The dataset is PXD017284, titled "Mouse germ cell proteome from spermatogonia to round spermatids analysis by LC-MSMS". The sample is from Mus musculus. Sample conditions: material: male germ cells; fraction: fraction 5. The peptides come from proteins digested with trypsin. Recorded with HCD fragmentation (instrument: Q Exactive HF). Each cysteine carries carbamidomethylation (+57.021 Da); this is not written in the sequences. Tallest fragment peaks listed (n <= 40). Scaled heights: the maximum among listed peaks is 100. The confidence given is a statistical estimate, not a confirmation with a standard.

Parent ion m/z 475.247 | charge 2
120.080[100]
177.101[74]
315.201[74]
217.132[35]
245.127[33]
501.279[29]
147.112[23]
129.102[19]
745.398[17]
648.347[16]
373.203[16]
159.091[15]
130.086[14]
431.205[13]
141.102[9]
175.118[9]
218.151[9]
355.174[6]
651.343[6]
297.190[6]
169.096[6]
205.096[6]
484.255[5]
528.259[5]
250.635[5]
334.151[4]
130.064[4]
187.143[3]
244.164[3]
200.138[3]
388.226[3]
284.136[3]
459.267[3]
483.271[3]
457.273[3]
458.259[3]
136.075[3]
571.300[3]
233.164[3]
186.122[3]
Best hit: GFPFWPAK
Estimated confidence: confident
Alternative assignments: none
Mods: none | Chemical formula: C50H64N10O9 | Share of listed intensity explained: 91% | Bonds covered: 6 of 7 | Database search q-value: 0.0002 | From protein: Protein kinase C binding protein 1 (Zmynd8, Q80Y82) | Residues: 311-318 | Observed mass: 948.479 Da | Order taken from the database: G1-F2
Peaks accounted for: 120.080 (immonium F) | 129.102 (y1-H2O) | 130.086 (y1-NH3) | 141.102 (int PA-CO) | 147.112 (y1) | 159.091 (immonium W) | 169.096 (int PA) | 177.101 (a2) | 200.138 (y2-H2O) | 205.096 (b2) | 217.132 (int FP-CO) | 218.151 (y2) | 245.127 (int FP) | 284.136 (b3-H2O) | 297.190 (y3-H2O) | 315.201 (y3) | 334.151 (int FW) | 355.174 (int WPA) | 373.203 (y6++) | 431.205 (b4-H2O) | 483.271 (y4-H2O) | 484.255 (y4-NH3) | 501.279 (y4) | 528.259 (int PFWP) | 648.347 (y5) | 745.398 (y6)